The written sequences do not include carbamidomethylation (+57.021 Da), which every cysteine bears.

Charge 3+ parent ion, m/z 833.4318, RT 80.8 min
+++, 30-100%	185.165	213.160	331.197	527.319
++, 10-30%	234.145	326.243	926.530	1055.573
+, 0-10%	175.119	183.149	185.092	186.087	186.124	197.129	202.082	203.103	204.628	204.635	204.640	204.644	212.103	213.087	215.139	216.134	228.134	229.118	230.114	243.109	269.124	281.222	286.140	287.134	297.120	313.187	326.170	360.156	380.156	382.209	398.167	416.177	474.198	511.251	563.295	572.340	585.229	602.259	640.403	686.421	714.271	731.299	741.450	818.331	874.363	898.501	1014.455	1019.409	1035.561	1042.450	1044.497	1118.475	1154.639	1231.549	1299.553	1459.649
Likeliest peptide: LVIPDFNQESSNVEGQTLPVPSK, probable, 90%
Modified residues: none | Molecular formula: C110H176N28O38 | Theoretical neutral mass: 2497.2700 Da | Bond coverage: 10 of 22 | Residues whose order the peaks leave open: L1-V2, P4-N12, G15-Q16, P19-V20, S22-K23
Peak labels:
PS internal 185.09
a2 185.17
GQ internal 186.09
PV internal 197.13
SN internal 202.08
QT-H2O internal 212.10
PD internal 213.09
b2 213.16
TL internal 215.14
y2-H2O 216.13
VE internal 229.12
QT internal 230.11
y2 234.15
NQ internal 243.11
GQT-H2O internal 269.12
VEG internal 286.14
GQT internal 287.13
y3-H2O 313.19
IPD internal 326.17
b3 326.24
y3 331.20
PDF internal 360.16
EGQT internal 416.18
PDFN internal 474.20
y5 527.32
PDFNQ internal 602.26
y6 640.40
PDFNQE internal 731.30
y7 741.45
y9 926.53
y10 1055.57
y11 1154.64

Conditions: The digesting enzyme was trypsin. Measurements were performed with Q Exactive as the instrument.